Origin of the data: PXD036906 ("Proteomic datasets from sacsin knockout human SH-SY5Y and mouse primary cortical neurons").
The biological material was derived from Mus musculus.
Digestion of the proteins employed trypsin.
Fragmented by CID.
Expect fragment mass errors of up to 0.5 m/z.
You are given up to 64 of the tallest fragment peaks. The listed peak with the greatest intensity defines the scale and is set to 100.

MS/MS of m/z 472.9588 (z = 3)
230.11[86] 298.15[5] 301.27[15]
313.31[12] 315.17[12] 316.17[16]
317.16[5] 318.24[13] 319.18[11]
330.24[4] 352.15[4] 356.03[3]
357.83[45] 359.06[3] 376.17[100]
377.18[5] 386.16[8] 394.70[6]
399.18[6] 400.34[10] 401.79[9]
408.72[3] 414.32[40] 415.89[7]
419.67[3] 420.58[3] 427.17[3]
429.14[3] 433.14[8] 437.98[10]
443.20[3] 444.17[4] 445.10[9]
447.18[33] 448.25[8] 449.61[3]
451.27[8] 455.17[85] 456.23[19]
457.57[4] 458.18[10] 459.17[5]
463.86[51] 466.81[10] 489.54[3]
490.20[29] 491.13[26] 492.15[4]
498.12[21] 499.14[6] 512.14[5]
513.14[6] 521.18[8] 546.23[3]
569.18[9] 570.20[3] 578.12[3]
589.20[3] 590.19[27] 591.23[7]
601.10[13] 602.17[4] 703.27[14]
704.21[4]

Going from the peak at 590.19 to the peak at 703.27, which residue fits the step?
Observed 113.08, residue mass 113.08, matched to leucine or isoleucine (L/I).

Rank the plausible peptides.
  [TMT6plex]-AYHLLVDK[TMT6plex]: firm

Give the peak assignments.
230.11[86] [unassigned] 298.15[5] [unassigned] 301.27[15] [b3^2+ or b1]
313.31[12] [unassigned] 315.17[12] [unassigned] 316.17[16] [unassigned]
317.16[5] [unassigned] 318.24[13] [unassigned] 319.18[11] [unassigned]
330.24[4] [unassigned] 352.15[4] [unassigned] 356.03[3] [unassigned]
357.83[45] [b4^2+] 359.06[3] [unassigned] 376.17[100] [y1]
377.18[5] [y1 isotope] 386.16[8] [unassigned] 394.70[6] [unassigned]
399.18[6] [unassigned] 400.34[10] [unassigned] 401.79[9] [unassigned]
408.72[3] [unassigned] 414.32[40] [b5^2+] 415.89[7] [unassigned]
419.67[3] [unassigned] 420.58[3] [unassigned] 427.17[3] [unassigned]
429.14[3] [unassigned] 433.14[8] [unassigned] 437.98[10] [unassigned]
443.20[3] [unassigned] 444.17[4] [unassigned] 445.10[9] [unassigned]
447.18[33] [unassigned] 448.25[8] [unassigned] 449.61[3] [unassigned]
451.27[8] [unassigned] 455.17[85] [unassigned] 456.23[19] [unassigned]
457.57[4] [unassigned] 458.18[10] [unassigned] 459.17[5] [unassigned]
463.86[51] [b6^2+] 466.81[10] [p-H2O^3+] 489.54[3] [unassigned]
490.20[29] [unassigned] 491.13[26] [unassigned] 492.15[4] [unassigned]
498.12[21] [unassigned] 499.14[6] [unassigned] 512.14[5] [unassigned]
513.14[6] [unassigned] 521.18[8] [b7^2+] 546.23[3] [unassigned]
569.18[9] [unassigned] 570.20[3] [unassigned] 578.12[3] [unassigned]
589.20[3] [unassigned] 590.19[27] [y3] 591.23[7] [y3 isotope]
601.10[13] [b3] 602.17[4] [b3 isotope] 703.27[14] [y4]
704.21[4] [y4 isotope]